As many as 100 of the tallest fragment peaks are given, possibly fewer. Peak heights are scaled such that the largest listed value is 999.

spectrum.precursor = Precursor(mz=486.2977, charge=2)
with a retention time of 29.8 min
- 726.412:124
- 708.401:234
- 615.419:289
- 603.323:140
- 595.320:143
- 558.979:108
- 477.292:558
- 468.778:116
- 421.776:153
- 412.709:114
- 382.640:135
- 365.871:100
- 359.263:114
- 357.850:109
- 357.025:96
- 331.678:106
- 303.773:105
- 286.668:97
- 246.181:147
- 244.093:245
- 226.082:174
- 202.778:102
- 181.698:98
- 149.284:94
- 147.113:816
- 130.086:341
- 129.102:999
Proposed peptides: {"ENIKQIVK": 0.99}
Modified residues: none | Formula: C43H78N12O13 | Precursor error: -0.3 ppm | Matched intensity: 74% | Observed mass: 970.581 Da
Identified fragments: y1-18 (129.102); y1-17 (130.086); y1 (147.113); b2-18 (226.082); b2 (244.093); y2 (246.181); y3 (359.263); y7(2+) (421.776); precursor-18(2+) (477.292); b5-18 (595.320); y5 (615.419); b6-18 (708.401); b6 (726.412)

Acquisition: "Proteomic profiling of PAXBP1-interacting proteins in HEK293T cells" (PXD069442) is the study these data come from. The analysed material came from Homo sapiens. Experimental condition: strain: HEK293T; material: cells; extract: in-gel tryptic digest of gel slices. Protease for the digest: trypsin. The spectra come from Orbitrap Fusion, and fragmentation was by HCD.